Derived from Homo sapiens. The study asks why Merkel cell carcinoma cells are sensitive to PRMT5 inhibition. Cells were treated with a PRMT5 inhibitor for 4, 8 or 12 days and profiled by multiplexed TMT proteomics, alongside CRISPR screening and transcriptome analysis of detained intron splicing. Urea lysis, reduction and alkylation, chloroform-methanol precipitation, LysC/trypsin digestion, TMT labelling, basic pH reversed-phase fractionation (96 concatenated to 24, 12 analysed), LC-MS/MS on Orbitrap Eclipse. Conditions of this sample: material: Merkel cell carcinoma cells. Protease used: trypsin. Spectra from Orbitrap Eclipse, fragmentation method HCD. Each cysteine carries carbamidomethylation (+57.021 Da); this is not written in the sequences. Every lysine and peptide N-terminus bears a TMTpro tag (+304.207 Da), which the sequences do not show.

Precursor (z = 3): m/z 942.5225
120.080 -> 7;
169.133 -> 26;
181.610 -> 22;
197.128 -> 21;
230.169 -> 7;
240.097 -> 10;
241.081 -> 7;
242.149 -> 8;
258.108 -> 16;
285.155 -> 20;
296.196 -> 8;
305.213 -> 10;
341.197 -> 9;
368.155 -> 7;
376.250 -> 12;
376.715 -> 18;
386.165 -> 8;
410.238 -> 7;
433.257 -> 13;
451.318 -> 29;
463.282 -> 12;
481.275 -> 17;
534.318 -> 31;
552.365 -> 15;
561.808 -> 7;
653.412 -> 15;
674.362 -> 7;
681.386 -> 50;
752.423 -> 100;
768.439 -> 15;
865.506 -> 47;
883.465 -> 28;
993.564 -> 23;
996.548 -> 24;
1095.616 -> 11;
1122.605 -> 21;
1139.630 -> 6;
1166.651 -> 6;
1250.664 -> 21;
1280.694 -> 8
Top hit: ASAFALQEQPVVNAVIDDTTK [0.99]
Theoretical neutral mass: 2824.5468 Da
Matched intensity: 87%
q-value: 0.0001
Protein's organism: Homo sapiens
Neutral mass: 2824.546 Da
Order not shown by the fragments: P10-V12
Peak annotations:
ion	m/z
immonium F	120.080
internal PV-CO	169.133
internal PV	197.128
internal QE-H2O	240.097
internal LQ	242.149
internal QE	258.108
internal VNA	285.155
internal PVV	296.196
whole tag	305.213
internal QEQ-H2O	368.155
b1	376.250
internal QEQ	386.165
internal PVVN	410.238
y1	451.318
b2	463.282
internal PVVNA	481.275
b3	534.318
y2	552.365
y3	653.412
b4	681.386
b5	752.423
y4	768.439
b6	865.506
y5	883.465
b7	993.564
y6	996.548
y7	1095.616
b8	1122.605
y8	1166.651
b9	1250.664
y9	1280.694